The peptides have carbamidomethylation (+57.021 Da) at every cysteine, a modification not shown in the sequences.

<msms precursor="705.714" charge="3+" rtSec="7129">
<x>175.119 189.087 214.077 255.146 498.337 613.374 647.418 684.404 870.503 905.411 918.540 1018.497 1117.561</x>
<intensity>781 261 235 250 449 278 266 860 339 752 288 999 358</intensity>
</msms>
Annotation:
* 1018.50 = b8
* 684.40 = y6
* 175.12 = y1
* 905.41 = b7
* 498.34 = y4
* 1117.56 = b9
* 870.50 = y8
* 613.37 = y5
* 255.15 = y2-NH3
Suggested sequence: YPFRPDEIVQSVADLLPR, probability 0.90
PTMs: none
Molecular formula: C97H151N25O28
Intensity explained: 83%
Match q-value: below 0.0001
Precursor neutral mass: 2114.120 Da

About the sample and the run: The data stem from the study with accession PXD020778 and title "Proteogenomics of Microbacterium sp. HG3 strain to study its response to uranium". Organism(s): Microbacterium sp. The sample: strain: HG3. The digest was prepared with trypsin. Instrument | Q Exactive HF.